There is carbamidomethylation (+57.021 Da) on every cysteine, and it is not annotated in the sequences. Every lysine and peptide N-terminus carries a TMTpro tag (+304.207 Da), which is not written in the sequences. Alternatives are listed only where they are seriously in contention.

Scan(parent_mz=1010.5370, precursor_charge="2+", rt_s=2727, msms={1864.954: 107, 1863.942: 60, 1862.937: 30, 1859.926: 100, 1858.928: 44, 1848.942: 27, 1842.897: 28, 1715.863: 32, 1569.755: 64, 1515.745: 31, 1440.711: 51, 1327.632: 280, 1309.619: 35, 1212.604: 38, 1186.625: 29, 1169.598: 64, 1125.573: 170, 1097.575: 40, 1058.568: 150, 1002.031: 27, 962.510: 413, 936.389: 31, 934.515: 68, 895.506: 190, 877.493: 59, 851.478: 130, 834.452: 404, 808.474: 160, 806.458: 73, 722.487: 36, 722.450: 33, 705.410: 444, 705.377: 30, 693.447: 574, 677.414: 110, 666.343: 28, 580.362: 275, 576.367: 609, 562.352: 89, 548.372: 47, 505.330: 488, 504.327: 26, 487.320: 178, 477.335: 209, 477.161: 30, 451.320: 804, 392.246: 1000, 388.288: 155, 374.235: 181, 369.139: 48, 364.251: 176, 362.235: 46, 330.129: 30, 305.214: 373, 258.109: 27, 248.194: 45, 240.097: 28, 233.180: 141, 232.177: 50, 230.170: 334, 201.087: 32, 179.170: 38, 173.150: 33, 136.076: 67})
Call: SIAEEQYSDLEK [confident]
Modifications: only the fixed ones
Molecular formula: C76[13C]14H144N16[15N]4O31
Precursor error: -3.1 ppm
Measured neutral mass: 2019.059 Da
Stretches of unproven order: none
Peak annotations:
- y1, 451.32
- y2, 580.36
- y3, 693.45
- y4, 808.47
- y5, 895.51
- y6, 1058.57
- y7, 1186.63
- y10, 1515.75
- b1, 392.25
- b2, 505.33
- b3, 576.37
- b4, 705.41
- b5, 834.45
- b6, 962.51
- b7, 1125.57
- b8, 1212.60
- b9, 1327.63
- b10, 1440.71
- b11, 1569.76
- y2-H2O, 562.35
- y5-H2O, 877.49
- y7-NH3, 1169.60
- b2-H2O, 487.32
- b9-H2O, 1309.62
- a1, 364.25
- a2, 477.34
- a3, 548.37
- a4, 677.41
- a5, 806.46
- a6, 934.52
- a7, 1097.58
- prec-NH3^2, 1002.03
- int AE, 201.09
- int EQ-H2O, 240.10
- int EQ, 258.11
- int AEE, 330.13
- Imm-Y, 136.08
- intact tag, 305.21

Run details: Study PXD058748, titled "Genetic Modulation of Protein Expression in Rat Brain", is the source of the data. The sample analysed here came from Rattus norvegicus. Conditions of this sample: material: whole brain. Proteins were subjected to digestion with trypsin. Instrument: Orbitrap Fusion; fragmentation: HCD.